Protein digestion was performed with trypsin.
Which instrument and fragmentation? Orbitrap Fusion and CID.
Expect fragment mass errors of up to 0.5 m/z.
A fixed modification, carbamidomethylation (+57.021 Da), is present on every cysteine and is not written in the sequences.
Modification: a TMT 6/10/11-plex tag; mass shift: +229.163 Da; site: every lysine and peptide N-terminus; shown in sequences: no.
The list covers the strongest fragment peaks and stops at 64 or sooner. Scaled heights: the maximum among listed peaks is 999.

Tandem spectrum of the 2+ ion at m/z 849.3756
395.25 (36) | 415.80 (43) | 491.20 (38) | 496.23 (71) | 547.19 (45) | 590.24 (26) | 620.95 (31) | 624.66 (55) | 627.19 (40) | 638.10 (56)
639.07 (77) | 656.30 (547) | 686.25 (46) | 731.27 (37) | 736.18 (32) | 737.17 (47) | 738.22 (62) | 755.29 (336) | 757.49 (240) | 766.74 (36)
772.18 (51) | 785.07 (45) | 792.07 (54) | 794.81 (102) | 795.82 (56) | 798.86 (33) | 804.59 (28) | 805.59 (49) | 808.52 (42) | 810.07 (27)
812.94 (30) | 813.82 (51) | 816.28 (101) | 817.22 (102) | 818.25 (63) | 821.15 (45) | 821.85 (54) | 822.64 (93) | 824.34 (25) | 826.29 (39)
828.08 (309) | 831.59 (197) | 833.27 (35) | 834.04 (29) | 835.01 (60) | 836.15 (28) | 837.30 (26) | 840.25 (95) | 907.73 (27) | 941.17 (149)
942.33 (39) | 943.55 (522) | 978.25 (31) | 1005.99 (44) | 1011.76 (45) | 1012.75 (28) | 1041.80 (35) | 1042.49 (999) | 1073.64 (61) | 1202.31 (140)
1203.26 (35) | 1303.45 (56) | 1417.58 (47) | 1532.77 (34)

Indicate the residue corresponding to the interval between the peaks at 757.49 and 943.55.
Taking the difference yields 186.06, in agreement with tryptophan (W), residue mass 186.08.

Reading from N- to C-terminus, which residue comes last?
Methionine [M].

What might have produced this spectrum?
1. NINDAWVCTNDM[+15.9949] (prob. 99%)

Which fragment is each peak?
ion	m/z
y3	395.25
y4	496.23
y5	656.30
b4	686.25
y6-NH3	738.22
y6	755.29
b5	757.49
p-H2O++	840.25
y7	941.17
y7 isotope	942.33
b6	943.55
b7	1042.49
b8	1202.31
b8 isotope	1203.26
b10	1417.58
b11	1532.77

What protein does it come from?
Nuclear transport factor 2 (NUTF2, P61970), residues 107 to 118.

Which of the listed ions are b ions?
b4, b5, b6, b7, b8, b10 and b11.

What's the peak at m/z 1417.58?
The peak at m/z 1417.58 belongs to b10, i.e. the first 10 residues (NINDAWVCTN), charge 1+.